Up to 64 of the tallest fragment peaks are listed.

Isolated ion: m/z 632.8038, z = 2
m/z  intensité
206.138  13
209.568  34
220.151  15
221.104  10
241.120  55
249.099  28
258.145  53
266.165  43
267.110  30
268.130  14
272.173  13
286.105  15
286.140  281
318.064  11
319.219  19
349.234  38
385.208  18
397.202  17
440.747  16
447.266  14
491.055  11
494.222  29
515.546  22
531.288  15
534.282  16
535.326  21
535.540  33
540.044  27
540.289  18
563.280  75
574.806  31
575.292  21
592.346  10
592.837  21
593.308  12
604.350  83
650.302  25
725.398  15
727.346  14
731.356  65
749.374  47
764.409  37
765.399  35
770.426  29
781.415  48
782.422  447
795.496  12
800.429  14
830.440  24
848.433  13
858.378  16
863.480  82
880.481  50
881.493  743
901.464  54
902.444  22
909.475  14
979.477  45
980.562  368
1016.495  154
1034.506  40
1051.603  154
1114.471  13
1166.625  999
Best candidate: DAVVGR[Label:13C(6)]PS[Phospho]MDK[Label:2H(4)]
Confidence in the match: 0.99
Mods: a heavy SILAC label on R6, phosphorylation on S8 and a SILAC label on K11
Chemical formula: C42[13C]6H80[2H]4N15O20PS
Theoretical neutral mass: 1263.5928 Da
Precursor error: +0.2 ppm
Intensity explained: 56%
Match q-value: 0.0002
Assignments: 881.493 [y8-H3PO4+], 782.422 [y7-H3PO4+], 980.562 [y9-H3PO4+], 286.140 [b3+], 1016.495 [b10-H3PO4+], 1051.603 [y10-H3PO4+], 604.350 [b6+], 563.280 [y5-H3PO4+], 901.464 [b9-H3PO4+], 258.145 [a3+], 979.477 [y8+], 266.165 [y2+], 770.426 [b8-H3PO4+], 575.292 [y10++], 319.219 [internal VGR[Label:13C(6)]], 385.208 [b4+], 397.202 [y3+], 725.398 [y6-H3PO4+], 220.151 [internal GR[Label:13C(6)]], 268.130 [b3-H2O+], 1114.471 [b10+]

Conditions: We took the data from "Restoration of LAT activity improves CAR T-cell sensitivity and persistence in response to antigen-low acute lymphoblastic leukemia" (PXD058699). Taxonomy: Homo sapiens. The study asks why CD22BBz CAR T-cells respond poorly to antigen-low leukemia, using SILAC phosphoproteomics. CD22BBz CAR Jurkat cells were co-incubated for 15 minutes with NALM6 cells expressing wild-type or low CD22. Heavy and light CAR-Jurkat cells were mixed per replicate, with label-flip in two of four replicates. Proteins were digested with trypsin. Tandem mass spectra were obtained on Q Exactive HF-X. The peak lists were processed by MaxQuant, which moves fragments of known charge to their 1+ m/z.